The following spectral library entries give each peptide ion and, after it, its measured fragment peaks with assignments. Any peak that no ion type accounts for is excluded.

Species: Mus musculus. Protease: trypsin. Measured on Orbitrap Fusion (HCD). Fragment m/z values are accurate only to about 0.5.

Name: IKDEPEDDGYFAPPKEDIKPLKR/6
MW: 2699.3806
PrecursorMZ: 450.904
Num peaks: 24
120.2 39 imm. F
136.1 100 imm. Y
175.2 17 y1
257.3 22 y4++
321.4 7 y5++
378.0 19 y6++
416.4 14 y3
441.3 80 y11+++
513.4 71 y4
514.3 32 y4 isotope
564.1 13 y9++
612.6 55 y10++
641.5 10 y5
661.1 46 y11++
754.5 7 y6
869.6 6 y7
998.6 10 y8
999.5 14 b9
1000.5 7 b9 isotope
1126.7 4 y9
1127.7 2 y9 isotope
1162.5 3 b10
1223.8 2 y10
1224.8 2 y10 isotope
Match probability: 99%

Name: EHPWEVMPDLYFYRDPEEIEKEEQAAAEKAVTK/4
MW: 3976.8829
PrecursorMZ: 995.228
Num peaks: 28
129.1 7 y1-H2O
147.1 2 y1
159.1 3 imm. W
249.1 28 b2-H2O
267.2 50 b2
347.2 3 y3
364.2 4 b3
418.3 2 y4
546.3 3 y5
550.3 2 b4
661.3 3 b5-H2O
746.4 4 y7
760.4 4 b6-H2O
766.6 4 y14++
817.6 6 y8
855.3 9 y22-H2O+++
888.6 9 y9
915.5 13 y23+++
953.5 13 y24+++
1000.7 14 y18++
1024.2 22 y26+++
1067.7 12 y27+++
1100.8 16 y28+++
1143.8 24 y29+++
1145.8 43 y11
1146.7 11 y11 isotope
1238.2 100 y31+++
1402.8 1 y13
Match probability: 99%

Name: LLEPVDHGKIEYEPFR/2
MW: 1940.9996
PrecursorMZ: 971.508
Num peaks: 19
175.1 15 y1
199.1 10 a2
227.2 14 b2
356.2 7 b3
419.3 10 y3
524.4 5 a5
638.6 13 y10++
667.5 8 b6
696.0 10 y11++
711.4 11 y5
745.4 9 y12++
794.2 100 y13++
849.6 17 y14-H2O++
858.6 21 y14++
953.5 15 y7
1138.6 14 y9
1275.6 12 y10
1390.7 5 y11
1586.7 2 y13
Match probability: 99%